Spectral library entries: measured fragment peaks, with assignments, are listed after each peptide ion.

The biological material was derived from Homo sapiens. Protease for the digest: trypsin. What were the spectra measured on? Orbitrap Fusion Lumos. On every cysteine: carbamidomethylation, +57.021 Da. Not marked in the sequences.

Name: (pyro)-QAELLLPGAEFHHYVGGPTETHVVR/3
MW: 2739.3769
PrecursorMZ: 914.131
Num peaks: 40
175.1180 7 y(1)
183.0757 6 b(2)
243.1328 8 internal EL
312.1181 34 b(3)
397.2070 35 a(4)
407.1932 8 b(4)-H2O
425.2023 100 b(4)
502.2265 7 internal PGAEF
523.2803 7
524.2882 9
538.2874 30 b(5)
611.2785 7
639.2880 16 internal PGAEFH
697.6792 6
748.3445 6
776.3443 14
795.4048 8
821.3911 15
868.9414 6
911.4164 7
939.4141 13
995.5207 10 y(9)
996.9851 7 y(18) 2+
997.4907 13 y(18) 2+ M+1
1037.0079 8 y(19)-NH3 2+
1038.4855 10
1045.5122 85 y(19) 2+
1052.5446 39 y(10)
1102.0596 16 y(20) 2+
1102.5591 24 y(20) 2+ M+1
1109.5157 7
1110.5217 9
1151.6145 30 y(11)
1152.6014 16 b(11)
1159.0995 7
1159.5850 6
1314.6747 28 y(12)
1451.7371 20 y(13)
1452.7407 24 y(13) M+1
1589.8011 6
Match probability: 0.99

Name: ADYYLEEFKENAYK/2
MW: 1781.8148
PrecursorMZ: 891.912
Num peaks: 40
147.1122 23 y(1)
149.1257 35
149.1330 45
228.1339 59
233.0945 14
261.0902 23
277.1539 21 internal YL
299.1390 30 internal YY-CO
310.1750 25 y(2)
327.1333 21 internal YY
350.1347 100 b(3)
485.2043 23 a(4)
495.2571 15 y(4)
513.1984 23 b(4)
624.2983 27 y(5)
635.8180 23 y(10) 2+
752.3970 25 y(6)
753.3782 24
755.3284 14 b(6)
755.4691 37
866.4012 14
899.4635 41 y(7)
906.4268 15
972.5144 36
994.4401 14
1028.5050 38 y(8)
1101.5685 16
1122.5006 15
1124.5264 15
1140.5258 19 y(9)-NH3
1157.5422 71 y(9)
1215.5966 18
1270.6309 64 y(10)
1330.6272 45
1352.6150 21
1423.6404 26
1433.7072 19 y(11)
1434.6846 19
1458.6664 18
1557.7632 25
Match probability: 0.99

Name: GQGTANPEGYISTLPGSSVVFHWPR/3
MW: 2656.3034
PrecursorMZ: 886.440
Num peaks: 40
169.0600 6 b(2)-NH3
178.2168 19
186.0866 9 b(2)
227.1022 7 internal PE
272.1704 13 y(2)
333.1919 5
419.1914 5
447.1898 7
452.2488 12
458.2486 6 y(3)
477.1747 8
494.1996 6
511.2231 7 b(6)-H2O
512.2169 8
523.2854 6
560.2712 6 internal PEGYI
580.3111 7
595.3080 6 y(4)
624.2986 6
634.8312 25 y(11) 2+
742.3828 10 y(5)
784.3577 6
799.4280 15
841.4476 13 y(6)
858.4437 9
869.4222 6
975.4244 7 b(10)
983.4905 8
983.9728 10
1027.5267 6
1065.0432 11 y(19) 2+
1065.5430 18 y(19) 2+ M+1
1114.5753 6 y(9)
1171.5950 9 y(10)
1198.5967 18
1268.6517 100 y(11)
1358.6353 11
1381.7336 7 y(12)
1567.7291 8
1569.8016 13 y(14)
Match probability: 0.99

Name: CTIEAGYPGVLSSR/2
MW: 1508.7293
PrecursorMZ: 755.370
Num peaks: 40
133.0425 8 a(1)
136.0752 4 imm Y
143.0810 4
153.0654 9
171.0760 11
173.1280 4
175.1185 6 y(1)
187.1437 5 internal TI-CO
189.0687 9
215.1386 5 internal TI
216.0799 3
234.0904 25 a(2)
243.1338 6 internal IE
244.0747 39 b(2)-H2O
254.1495 5 internal PGV
262.0854 37 b(2)
262.1509 3 y(2)
314.1708 4 internal IEA
329.1650 3
344.1814 3 internal TIE
347.1743 4 a(3)
349.1827 7 y(3)
357.1593 28 b(3)-H2O
367.2344 3 internal PGVL
375.1693 17 b(3)
462.2672 10 y(4)
476.2175 3 a(4)
486.2029 4 b(4)-H2O
504.2129 9 b(4)
618.3571 5 y(6)
622.2554 2
655.3777 3
698.3848 8 y(7)-NH3
715.4100 100 y(7)
878.4725 18 y(8)
935.4936 78 y(9)
1006.5304 71 y(10)
1117.5629 8 y(11)-H2O
1135.5723 73 y(11)
1248.6583 32 y(12)
Match probability: 0.99

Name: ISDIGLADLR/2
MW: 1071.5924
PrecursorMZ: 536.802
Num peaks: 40
110.0708 19
120.0803 8
129.1018 18
130.0858 16
147.1123 28
173.1279 23 a(2)
175.1184 9 y(1)
199.1797 5
201.1228 34 b(2)
209.1023 5
235.1072 38
260.1965 12
263.1021 14
269.1071 5
288.2025 60 y(2)
298.1394 23 b(3)-H2O
316.1499 39 b(3)
369.7198 17
373.1717 5 internal SDIG
401.2388 11
405.2379 11
443.2034 6
470.3334 24
471.1977 17
474.2661 12 y(4)
574.2453 6
584.3526 5
587.3497 14 y(5)
601.3730 15
602.2378 25
644.3714 100 y(6)
699.2927 5
738.4325 10
757.4540 33 y(7)
809.4655 12
812.3743 18
845.4551 10
872.4810 55 y(8)
941.5023 6 y(9)-H2O
959.5114 67 y(9)
Match probability: 0.99